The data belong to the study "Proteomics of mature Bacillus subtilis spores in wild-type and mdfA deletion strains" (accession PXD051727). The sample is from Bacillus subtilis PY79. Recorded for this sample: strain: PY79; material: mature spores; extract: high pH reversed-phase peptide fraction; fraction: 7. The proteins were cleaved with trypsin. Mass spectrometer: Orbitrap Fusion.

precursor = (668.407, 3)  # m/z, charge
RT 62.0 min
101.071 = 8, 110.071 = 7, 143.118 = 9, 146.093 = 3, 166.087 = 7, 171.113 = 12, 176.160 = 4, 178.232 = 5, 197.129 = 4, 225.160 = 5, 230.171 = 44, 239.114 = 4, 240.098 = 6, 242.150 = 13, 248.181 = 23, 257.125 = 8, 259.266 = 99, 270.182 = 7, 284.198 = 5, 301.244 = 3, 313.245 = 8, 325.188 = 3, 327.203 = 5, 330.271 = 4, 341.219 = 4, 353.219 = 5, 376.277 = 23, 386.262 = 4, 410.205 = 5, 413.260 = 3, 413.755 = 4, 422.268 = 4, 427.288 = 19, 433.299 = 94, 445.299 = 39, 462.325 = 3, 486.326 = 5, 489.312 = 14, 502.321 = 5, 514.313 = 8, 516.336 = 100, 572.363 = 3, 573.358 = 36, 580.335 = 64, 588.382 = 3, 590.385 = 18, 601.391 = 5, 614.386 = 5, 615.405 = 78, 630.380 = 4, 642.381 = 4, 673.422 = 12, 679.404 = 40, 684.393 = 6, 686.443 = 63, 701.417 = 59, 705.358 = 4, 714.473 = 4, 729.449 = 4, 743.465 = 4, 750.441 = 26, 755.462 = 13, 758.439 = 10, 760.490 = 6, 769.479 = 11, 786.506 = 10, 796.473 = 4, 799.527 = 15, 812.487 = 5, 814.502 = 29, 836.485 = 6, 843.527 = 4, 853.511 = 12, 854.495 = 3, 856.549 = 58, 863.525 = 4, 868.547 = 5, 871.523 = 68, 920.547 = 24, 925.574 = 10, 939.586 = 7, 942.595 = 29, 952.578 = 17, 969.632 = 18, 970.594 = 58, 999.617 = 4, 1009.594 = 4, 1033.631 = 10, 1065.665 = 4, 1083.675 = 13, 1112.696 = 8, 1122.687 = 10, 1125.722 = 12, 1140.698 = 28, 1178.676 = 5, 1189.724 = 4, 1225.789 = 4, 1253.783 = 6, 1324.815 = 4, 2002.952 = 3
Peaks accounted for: 376.277 [y1+ +K[+229.1629]]; 433.299 [y2+ +G]; 580.335 [y3+ +M[+15.9949]]; 679.404 [y4+ +V]; 750.441 [y5+ +A]; 863.525 [y6+ +L]; 920.547 [y7+ +G]; 1033.631 [y8+ +I]; 1189.724 [y10+ +GV]; 445.299 [b2+ +SK[+229.1629]]; 573.358 [b3+ +Q]; 701.417 [b4+ +Q]; 814.502 [b5+ +I]; 871.523 [b6+ +G]; 970.594 [b7+ +V]; 1083.675 [b8+ +I]; 1140.698 [b9+ +G]; 1253.783 [b10+ +L]; 1324.815 [b11+ +A]; 516.336 [y3-CH4SO+]; 615.405 [y4-CH4SO+]; 686.443 [y5-CH4SO+]; 799.527 [y6-CH4SO+]; 856.549 [y7-CH4SO+]; 969.632 [y8-CH4SO+]; 1125.722 [y10-CH4SO+]; 427.288 [b2-H2O+]; 684.393 [b4-NH3+]; 853.511 [b6-H2O+]; 854.495 [b6-NH3+]; 952.578 [b7-H2O+]; 1065.665 [b8-H2O+]; 1122.687 [b9-H2O+]; 673.422 [a4+]; 786.506 [a5+]; 843.527 [a6+]; 942.595 [a7+]; 1112.696 [a9+]; 1225.789 [a10+]; 143.118 [IG-CO internal]; 171.113 [IG internal]; 242.150 [QI internal]; 257.125 [QQ internal]; 270.182 [IGV internal]; 284.198 [IGL internal]; 327.203 [GVIG internal]; 341.219 [GLAV internal]; 486.326 [K[+229.1629]Q internal]; 614.386 [K[+229.1629]QQ internal]; 101.071 [imm(Q)]; 230.171 [whole tag]
Likeliest peptide: SK[+229.1629]QQIGVIGLAVM[+15.9949]GK[+229.1629]
Confidence: very strong, 99%
Mods: a TMT 6/10/11-plex tag on K2, oxidation on M13 and a TMT 6/10/11-plex tag on K15 | Theoretical neutral mass: 2002.2015 Da | Matched intensity: 76% | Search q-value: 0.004 | From protein: 6-phosphogluconate dehydrogenase, NADP(+)-dependent, decarboxylating (gndA, P80859) | Taxon: Bacillus subtilis | Neutral mass: 2002.199 Da